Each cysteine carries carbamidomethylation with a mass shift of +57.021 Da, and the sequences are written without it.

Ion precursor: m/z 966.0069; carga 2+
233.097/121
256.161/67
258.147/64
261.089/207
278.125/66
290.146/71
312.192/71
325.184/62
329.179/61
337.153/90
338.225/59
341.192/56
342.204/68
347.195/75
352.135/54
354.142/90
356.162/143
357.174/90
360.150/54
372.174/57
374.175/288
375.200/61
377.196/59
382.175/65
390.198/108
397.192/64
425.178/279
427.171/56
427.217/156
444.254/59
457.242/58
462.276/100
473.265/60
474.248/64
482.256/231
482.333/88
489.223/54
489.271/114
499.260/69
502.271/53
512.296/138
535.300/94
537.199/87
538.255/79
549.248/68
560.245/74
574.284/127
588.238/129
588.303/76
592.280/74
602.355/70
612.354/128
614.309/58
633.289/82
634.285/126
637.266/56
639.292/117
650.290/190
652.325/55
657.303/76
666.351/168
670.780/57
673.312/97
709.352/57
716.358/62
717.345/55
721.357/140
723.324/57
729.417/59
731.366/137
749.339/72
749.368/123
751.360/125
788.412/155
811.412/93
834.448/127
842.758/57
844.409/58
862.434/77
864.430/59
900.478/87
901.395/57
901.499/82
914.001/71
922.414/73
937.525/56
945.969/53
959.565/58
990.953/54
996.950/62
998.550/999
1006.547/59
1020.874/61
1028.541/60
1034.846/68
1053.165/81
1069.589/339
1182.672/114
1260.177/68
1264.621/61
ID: EMIFEVLAPLAENDVIK
Estimated confidence: secure, 99%
Modified residues: none
Precursor error: -6.7 ppm
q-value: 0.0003
Precursor neutral mass: 1929.999 Da
Order not fixed by the main ion series: E1-M2, F4-E5, A11-K17
Peak annotations: 788.41: y7, 901.50: y8, 998.55: y9, 1069.59: y10, 535.30: y10^2, 1182.67: y11, 261.09: b2, 374.18: b3, 650.29: b5, 862.43: b7, 356.16: b3-H2O, 233.10: a2, 342.20: int. EVL, 489.27: int. IFEV

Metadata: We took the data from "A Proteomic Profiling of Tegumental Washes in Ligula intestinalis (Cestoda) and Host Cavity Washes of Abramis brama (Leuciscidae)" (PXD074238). Sample conditions: extract: PBS wash with protease inhibitors. Proteins were cut into peptides with trypsin. Instrument of acquisition: timsTOF Pro.